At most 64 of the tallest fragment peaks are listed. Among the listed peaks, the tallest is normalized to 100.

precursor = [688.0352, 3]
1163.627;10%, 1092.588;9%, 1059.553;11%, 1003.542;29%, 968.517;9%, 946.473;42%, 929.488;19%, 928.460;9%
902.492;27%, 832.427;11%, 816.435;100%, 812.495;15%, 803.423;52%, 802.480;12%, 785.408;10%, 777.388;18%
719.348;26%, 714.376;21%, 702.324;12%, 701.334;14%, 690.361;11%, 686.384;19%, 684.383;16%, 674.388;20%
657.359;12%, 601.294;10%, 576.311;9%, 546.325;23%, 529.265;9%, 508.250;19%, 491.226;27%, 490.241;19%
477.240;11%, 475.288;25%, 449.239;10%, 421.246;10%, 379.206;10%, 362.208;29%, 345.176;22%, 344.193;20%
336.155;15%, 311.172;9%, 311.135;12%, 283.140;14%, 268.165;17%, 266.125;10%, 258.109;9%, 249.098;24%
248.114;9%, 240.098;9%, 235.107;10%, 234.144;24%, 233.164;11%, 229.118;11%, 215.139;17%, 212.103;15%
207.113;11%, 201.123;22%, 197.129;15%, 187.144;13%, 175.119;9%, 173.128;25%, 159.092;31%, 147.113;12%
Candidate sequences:
- QHLEPNLGGLTVEQAIQSK (0.99)
Mods: none
Molecular formula: C89H148N26O30
Error: -0.8 ppm
Matched intensity: 60%
Neutral mass: 2061.084 Da
Marked peaks:
147.113 → y1
173.128 → TV-CO internal
187.144 → LT-CO internal
197.129 → LT-H2O internal
201.123 → TV internal
212.103 → PN internal
215.139 → LT internal
229.118 → VE internal
234.144 → y2
240.098 → EQ-H2O internal
248.114 → b2-H2O
249.098 → b2-NH3
258.109 → EQ internal
266.125 → b2
344.193 → y3-H2O
345.176 → y3-NH3
362.208 → y3
379.206 → b3
475.288 → y4
490.241 → b4-H2O
491.226 → b4-NH3
508.250 → b4
546.325 → y5
657.359 → y6-NH3
674.388 → y6
701.334 → b6-H2O
702.324 → b6-NH3
719.348 → b6
785.408 → y7-H2O
803.423 → y7
832.427 → b7
902.492 → y8
928.460 → b9-H2O
946.473 → b9
1003.542 → y9
1059.553 → b10

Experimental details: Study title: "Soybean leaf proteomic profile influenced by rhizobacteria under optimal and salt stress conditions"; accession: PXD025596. This one is from Glycine max. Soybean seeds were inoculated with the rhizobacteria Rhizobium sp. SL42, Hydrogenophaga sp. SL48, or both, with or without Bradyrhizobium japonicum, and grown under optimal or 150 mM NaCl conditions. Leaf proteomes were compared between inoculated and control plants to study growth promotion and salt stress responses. Recorded for this sample: material: leaf; setting: growth chamber, vermiculite; time: 28 days after planting. The digestion used trypsin. Acquisition was done on Q Exactive HF.